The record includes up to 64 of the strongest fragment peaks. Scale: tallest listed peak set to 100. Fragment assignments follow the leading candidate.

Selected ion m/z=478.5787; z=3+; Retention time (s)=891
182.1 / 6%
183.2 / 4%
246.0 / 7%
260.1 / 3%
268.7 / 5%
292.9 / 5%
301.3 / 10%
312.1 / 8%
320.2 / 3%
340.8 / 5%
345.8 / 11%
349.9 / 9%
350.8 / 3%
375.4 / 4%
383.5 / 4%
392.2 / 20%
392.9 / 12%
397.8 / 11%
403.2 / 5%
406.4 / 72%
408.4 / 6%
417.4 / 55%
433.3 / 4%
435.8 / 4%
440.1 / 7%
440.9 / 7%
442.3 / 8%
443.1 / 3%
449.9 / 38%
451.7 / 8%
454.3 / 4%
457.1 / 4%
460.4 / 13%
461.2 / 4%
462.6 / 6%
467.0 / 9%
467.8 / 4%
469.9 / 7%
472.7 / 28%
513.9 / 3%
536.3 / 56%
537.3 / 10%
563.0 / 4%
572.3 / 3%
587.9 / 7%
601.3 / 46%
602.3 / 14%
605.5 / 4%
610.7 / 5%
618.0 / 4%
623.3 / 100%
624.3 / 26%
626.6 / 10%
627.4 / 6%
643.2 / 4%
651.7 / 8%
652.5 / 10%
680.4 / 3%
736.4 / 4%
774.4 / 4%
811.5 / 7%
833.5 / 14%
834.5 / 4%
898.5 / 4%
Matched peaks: 623.3 y5; 406.4 b7²⁺; 536.3 y4; 417.4 y7²⁺; 601.3 b5; 449.9 b8²⁺; 624.3 y5+i; 602.3 b5+i; 833.5 y7; 301.3 b5²⁺; 537.3 y4+i; 349.9 b6²⁺; 651.7 y11²⁺; 312.1 y5²⁺; 811.5 b7; 587.9 y10²⁺; 182.1 y1; 834.5 y7+i; 736.4 y6; 563.0 b10²⁺; 898.5 b8; 260.1 b2
Assignment: MQRGQPLSPEKY - 0.99
Molecular formula: C62H100N18O19S
Error: +0.7 ppm
Backbone bonds with an ion: 8 of 11
Measured neutral mass: 1432.714 Da

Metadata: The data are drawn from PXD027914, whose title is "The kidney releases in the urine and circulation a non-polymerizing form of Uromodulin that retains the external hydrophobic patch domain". The biological source of the sample is Homo sapiens. Sample conditions: method: Orbitrap Fusion Lumos, chymotrypsin digest, CID. enzyme=chymotrypsin. The data were collected using CID fragmentation. The fragment scans are low resolution (about ±0.5 m/z).